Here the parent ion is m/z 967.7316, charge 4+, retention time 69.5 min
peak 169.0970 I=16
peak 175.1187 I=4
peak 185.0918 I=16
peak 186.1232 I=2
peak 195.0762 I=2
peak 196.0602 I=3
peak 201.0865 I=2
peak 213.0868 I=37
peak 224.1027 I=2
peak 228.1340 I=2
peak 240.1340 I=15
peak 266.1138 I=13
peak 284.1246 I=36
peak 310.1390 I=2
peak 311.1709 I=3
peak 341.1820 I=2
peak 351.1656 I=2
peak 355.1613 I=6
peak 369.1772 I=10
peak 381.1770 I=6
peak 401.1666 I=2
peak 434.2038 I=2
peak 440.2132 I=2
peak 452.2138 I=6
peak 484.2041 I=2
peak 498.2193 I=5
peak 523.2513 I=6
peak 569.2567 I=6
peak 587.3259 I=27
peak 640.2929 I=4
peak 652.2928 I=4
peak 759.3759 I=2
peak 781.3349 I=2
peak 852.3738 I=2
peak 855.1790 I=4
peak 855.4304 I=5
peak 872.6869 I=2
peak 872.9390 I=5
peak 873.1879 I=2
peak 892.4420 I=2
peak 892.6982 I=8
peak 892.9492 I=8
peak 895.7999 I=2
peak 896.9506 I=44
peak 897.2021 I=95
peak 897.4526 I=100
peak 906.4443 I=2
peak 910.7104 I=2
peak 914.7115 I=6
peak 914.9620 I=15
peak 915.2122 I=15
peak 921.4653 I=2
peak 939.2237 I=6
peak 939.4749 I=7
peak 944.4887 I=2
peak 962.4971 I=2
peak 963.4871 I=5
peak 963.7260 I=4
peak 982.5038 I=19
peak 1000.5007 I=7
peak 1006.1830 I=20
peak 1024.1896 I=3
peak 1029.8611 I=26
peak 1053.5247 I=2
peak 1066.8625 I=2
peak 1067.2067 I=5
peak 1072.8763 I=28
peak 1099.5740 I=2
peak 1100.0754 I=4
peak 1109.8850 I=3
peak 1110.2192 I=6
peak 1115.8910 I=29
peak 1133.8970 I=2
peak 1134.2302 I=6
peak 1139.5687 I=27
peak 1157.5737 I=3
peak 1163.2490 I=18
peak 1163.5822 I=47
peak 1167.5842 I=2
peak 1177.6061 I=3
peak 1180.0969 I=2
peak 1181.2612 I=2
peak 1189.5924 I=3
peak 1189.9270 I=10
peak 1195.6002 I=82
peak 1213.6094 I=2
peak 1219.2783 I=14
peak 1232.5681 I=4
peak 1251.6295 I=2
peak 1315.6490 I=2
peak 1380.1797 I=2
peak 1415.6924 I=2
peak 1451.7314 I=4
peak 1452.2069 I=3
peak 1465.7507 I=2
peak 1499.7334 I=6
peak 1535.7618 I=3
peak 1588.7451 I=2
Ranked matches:
1) DPAPAAEEAAGGFTKQERAIIRQVEYYFGDANLNR 99%
Modifications: none
Chemical formula: C170H259N49O55
Explained intensity: 83%
Cleavages seen: 18 of 34
Protein match: La protein homolog (La, P40796)
Taxon: Drosophila melanogaster
Neutral mass: 3866.897 Da
Residues whose order the peaks leave open: F13-E17, R18-R22, Q23-E25, G29-D30, A31-N34
Peak annotations: 169.0970 int PA, 175.1187 y1, 185.0918 a2, 195.0762 b2-H2O, 201.0865 int AE, 213.0868 b2, 228.1340 int QV, 240.1340 int APA, 266.1138 b3-H2O, 284.1246 b3, 311.1709 int APAA, 369.1772 int PAAE, 381.1770 b4, 401.1666 int AAEE, 434.2038 b5-H2O, 452.2138 b5, 498.2193 int PAAEE, 523.2513 b6, 569.2567 int PAAEEA, 587.3259 y5, 652.2928 b7, 759.3759 y7, 781.3349 b8, 852.3738 b9, 896.9506 y32++++, 897.2021 y32++++ isotope, 897.4526 y32++++ 2nd isotope, 906.4443 y8, 914.7115 y33++++, 914.9620 y33++++ isotope, 915.2122 y33++++ 2nd isotope, 944.4887 y23+++, 982.5038 y25+++, 1006.1830 y26+++, 1029.8611 y27+++, 1053.5247 b21-H2O++, 1072.8763 y28+++, 1099.5740 y18++, 1100.0754 y18++ isotope, 1115.8910 y29+++, 1139.5687 y30+++, 1163.2490 y31+++, 1163.5822 y31+++ isotope, 1195.6002 y32+++, 1219.2783 y33+++, 1232.5681 y10, 1251.6295 y34+++, 1588.7451 y13

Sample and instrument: Source species: Drosophila melanogaster. TurboID proximity labeling in Drosophila ovaries was used to map the proximal proteome of the piRNA biogenesis endoribonuclease Zucchini (Zuc). Biotinylated peptides from ovaries expressing Zuc-TurboID were compared with a control TurboID construct, here a nuclear export signal (NES) TurboID. Recorded for this sample: material: ovary; genotype: transgenic Zucchini-TurboID; treatment: bait: Zucchini-TurboID; extract: streptavidin-enriched biotinylated peptides. Enzymatic digestion was performed using trypsin. Instrument and fragmentation method: Orbitrap Eclipse, HCD.